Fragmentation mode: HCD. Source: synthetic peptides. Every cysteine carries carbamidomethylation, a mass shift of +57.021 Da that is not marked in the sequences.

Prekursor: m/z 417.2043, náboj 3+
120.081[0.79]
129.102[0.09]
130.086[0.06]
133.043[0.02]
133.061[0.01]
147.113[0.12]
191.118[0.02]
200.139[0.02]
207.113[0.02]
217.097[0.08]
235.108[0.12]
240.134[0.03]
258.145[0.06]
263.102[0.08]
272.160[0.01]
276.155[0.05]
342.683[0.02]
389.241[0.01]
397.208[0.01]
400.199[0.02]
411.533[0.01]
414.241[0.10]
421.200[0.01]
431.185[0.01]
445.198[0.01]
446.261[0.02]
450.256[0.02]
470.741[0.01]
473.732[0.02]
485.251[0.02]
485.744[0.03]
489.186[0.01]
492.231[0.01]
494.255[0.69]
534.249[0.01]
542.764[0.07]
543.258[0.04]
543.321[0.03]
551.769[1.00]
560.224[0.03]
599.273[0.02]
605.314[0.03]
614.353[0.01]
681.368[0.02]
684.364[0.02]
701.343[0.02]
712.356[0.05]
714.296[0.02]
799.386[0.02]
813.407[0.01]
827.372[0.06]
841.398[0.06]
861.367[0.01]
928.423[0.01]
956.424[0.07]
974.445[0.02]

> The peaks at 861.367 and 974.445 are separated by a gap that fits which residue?
The step is 113.078; leucine or isoleucine (L/I) has residue mass 113.084 and matches it.

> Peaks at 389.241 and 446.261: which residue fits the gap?
For a gap of 57.020, the match is glycine (G), with residue mass 57.021.

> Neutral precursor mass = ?
That works out to 1248.591 Da: (m/z − 1.00728) × 3.

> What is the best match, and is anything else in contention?
FDCGRAPGLEK (prob. 99%)

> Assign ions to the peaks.
120.081 -> F immonium | 129.102 -> y1-H2O | 130.086 -> y1-NH3 | 133.043 -> C(cam) immonium | 147.113 -> y1 | 235.108 -> a2 | 258.145 -> y2-H2O | 263.102 -> b2 | 272.160 -> y5 2+ | 276.155 -> y2 | 389.241 -> y3 | 397.208 -> PGLE internal | 411.533 -> precursor-NH3 3+ | 414.241 -> y8 2+ | 431.185 -> b8 2+ | 445.198 -> CGRA internal | 446.261 -> y4 | 485.251 -> y9-H2O 2+ | 485.744 -> y9-NH3 2+ | 489.186 -> DCGR internal | 494.255 -> y9 2+ | 542.764 -> y10-H2O 2+ | 543.258 -> y10-NH3 2+ | 551.769 -> y10 2+ | 614.353 -> y6 | 861.367 -> b8 | 974.445 -> b9

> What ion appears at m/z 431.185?
m/z 431.185 corresponds to b8 2+, i.e. the first 8 residues (FDCGRAPG), charge 2+.

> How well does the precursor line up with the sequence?
The error is -0.8 ppm, given a calculated m/z of 417.2046.